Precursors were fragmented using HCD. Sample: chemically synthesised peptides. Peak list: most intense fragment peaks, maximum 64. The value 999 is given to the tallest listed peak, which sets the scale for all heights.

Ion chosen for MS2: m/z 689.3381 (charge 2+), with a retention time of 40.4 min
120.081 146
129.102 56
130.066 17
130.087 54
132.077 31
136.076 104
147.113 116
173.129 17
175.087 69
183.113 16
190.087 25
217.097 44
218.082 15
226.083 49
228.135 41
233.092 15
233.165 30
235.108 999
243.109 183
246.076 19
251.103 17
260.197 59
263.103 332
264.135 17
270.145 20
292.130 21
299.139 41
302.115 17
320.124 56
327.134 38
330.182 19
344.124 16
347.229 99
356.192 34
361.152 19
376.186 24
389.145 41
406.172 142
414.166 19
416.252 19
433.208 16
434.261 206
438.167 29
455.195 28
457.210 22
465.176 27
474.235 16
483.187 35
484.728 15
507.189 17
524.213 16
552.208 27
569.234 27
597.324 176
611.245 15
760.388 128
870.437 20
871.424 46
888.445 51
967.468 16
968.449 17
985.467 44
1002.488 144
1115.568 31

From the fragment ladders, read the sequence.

The uncharged mass of the precursor at m/z 689.3381 (2+) is 1376.662 Da.

y ladder, read from the C-terminal end, beginning with water plus a proton (19.018):
y1 147.113: +128.095 = K
y2 260.197: +113.084 = L/I
y3 347.229: +87.032 = S
y4 434.261: +87.032 = S
y5 597.324: +163.063 = Y
y6 760.388: +163.064 = Y
y7 888.445: +128.057 = Q
y8 1002.488: +114.043 = N
y9 1115.568: +113.080 = L/I
The whole peptide (MH+) lies 262.10 above the last y ion, matching a gap consistent with D + F, or M + M

b series, read from the N-terminus, starting from a proton (1.007):
b2 263.103: +262.096 = a gap consistent with D + F, or M + M
b3 376.186: +113.083 = L/I

Result: (262.096 Da)LNQYYSSLK, incomplete where a mass is shown. L is written for L/I.

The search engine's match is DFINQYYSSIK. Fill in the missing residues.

262.096 = DF (calculated 262.095)
Calculated mass 1376.661 Da; observed 1376.662 Da.

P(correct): 0.99
What each peak is: 147.11 = y1 | 260.20 = y2 | 347.23 = y3 | 434.26 = y4 | 597.32 = y5 | 760.39 = y6 | 888.45 = y7 | 1002.49 = y8 | 1115.57 = y9 | 263.10 = b2 | 376.19 = b3 | 129.10 = y1-H2O | 130.09 = y1-NH3 | 416.25 = y4-H2O | 870.44 = y7-H2O | 871.42 = y7-NH3 | 985.47 = y8-NH3 | 235.11 = a2 | 228.14 = internal IN | 233.09 = internal YS-H2O | 243.11 = internal NQ | 251.10 = internal YS | 264.14 = internal QY-CO | 292.13 = internal QY | 299.14 = internal YY-CO | 327.13 = internal YY | 356.19 = internal INQ | 406.17 = internal NQY | 414.17 = internal YYS | 455.20 = internal QYY | 569.23 = internal NQYY | 120.08 = imm. F | 136.08 = imm. Y